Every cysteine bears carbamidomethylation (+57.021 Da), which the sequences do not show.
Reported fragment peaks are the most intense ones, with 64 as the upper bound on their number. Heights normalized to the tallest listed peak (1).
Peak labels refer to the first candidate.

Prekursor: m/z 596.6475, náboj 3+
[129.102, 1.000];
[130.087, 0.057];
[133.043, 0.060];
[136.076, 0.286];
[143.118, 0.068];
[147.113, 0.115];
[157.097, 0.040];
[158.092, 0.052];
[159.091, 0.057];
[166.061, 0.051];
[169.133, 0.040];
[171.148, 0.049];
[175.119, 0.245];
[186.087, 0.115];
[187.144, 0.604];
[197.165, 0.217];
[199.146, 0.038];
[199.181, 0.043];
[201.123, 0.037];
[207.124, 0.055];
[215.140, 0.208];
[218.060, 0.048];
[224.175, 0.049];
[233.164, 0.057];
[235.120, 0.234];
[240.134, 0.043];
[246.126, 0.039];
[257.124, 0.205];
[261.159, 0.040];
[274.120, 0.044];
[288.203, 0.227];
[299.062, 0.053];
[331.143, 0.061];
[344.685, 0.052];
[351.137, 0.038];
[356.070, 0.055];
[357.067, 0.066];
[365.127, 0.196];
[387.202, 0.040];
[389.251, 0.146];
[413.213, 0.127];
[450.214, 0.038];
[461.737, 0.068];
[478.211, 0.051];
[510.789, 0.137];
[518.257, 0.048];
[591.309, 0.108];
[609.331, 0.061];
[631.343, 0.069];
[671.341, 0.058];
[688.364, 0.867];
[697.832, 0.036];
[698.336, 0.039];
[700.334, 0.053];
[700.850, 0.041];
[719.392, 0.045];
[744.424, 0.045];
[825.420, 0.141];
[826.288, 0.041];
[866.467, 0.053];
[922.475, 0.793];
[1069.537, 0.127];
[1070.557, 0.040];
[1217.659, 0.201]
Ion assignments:
m/z 688.364: y6
m/z 922.475: y8
m/z 175.119: y1
m/z 365.127: int. FGC
m/z 389.251: b3
m/z 825.420: y7
m/z 413.213: y7^2+
m/z 1069.537: y9
m/z 591.309: y5
m/z 461.737: y8^2+
m/z 331.143: int. GCL
m/z 133.043: imm(C(cam))
m/z 671.341: y6-NH3
m/z 700.334: b12^2+
m/z 866.467: b7
m/z 344.685: y6^2+
m/z 158.092: y1-NH3
m/z 478.211: int. IFGC
m/z 224.175: b2-H2O
m/z 719.392: b6
Match: KIFGCLFPHPSDITR (firm, 99%)
Modified residues: only the fixed ones
Formula: C82H126N22O21S
Theoretical neutral mass: 1786.9189 Da
Bonds covered: 8 of 14
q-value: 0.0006
Protein: Lipoxygenase domain-containing protein (DPMN_013206, A0A9D4S276)
Location: 147-161
Taxon: Dreissena polymorpha
Measured neutral mass: 1786.921 Da
Order not fixed by the main ion series: K1-F3, G4-L6, S11-D12, I13-T14

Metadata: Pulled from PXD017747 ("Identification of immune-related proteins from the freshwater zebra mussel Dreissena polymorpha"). The sample was taken from Dreissena polymorpha. The proteins had been digested by trypsin. The data come from Q Exactive HF.